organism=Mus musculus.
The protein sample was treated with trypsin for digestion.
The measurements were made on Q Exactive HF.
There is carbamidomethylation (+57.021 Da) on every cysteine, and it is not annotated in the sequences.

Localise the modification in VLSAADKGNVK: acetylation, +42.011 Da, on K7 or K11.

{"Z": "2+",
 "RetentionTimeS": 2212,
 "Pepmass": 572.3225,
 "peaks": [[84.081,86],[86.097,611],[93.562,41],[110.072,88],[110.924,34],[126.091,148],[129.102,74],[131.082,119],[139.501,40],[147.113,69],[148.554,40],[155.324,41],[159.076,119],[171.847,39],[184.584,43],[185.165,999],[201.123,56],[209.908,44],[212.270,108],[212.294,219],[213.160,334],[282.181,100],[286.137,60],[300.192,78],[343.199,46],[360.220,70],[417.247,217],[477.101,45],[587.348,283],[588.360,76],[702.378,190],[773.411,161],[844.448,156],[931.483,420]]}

The observation of y1+ at 147.113, y3+ at 360.220 and y4+ at 417.247 is consistent with K7 and inconsistent with K11. Localized to K7: VLSAADK(+42.01)GNVK.

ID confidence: 99%
Marked peaks: 84.081 imm K-NH3, 86.097 imm L/I, 126.091 imm K(ac)-NH3, 129.102 y1-H2O+, 131.082 int SA-CO, 147.113 y1+, 159.076 int SA, 185.165 a2+, 201.123 int LS, 213.160 b2+, 282.181 b3-H2O+, 286.137 int DK(+42.01), 300.192 b3+, 343.199 y3-NH3+, 360.220 y3+, 417.247 y4+, 587.348 y5+, 702.378 y6+, 773.411 y7+, 844.448 y8+, 931.483 y9+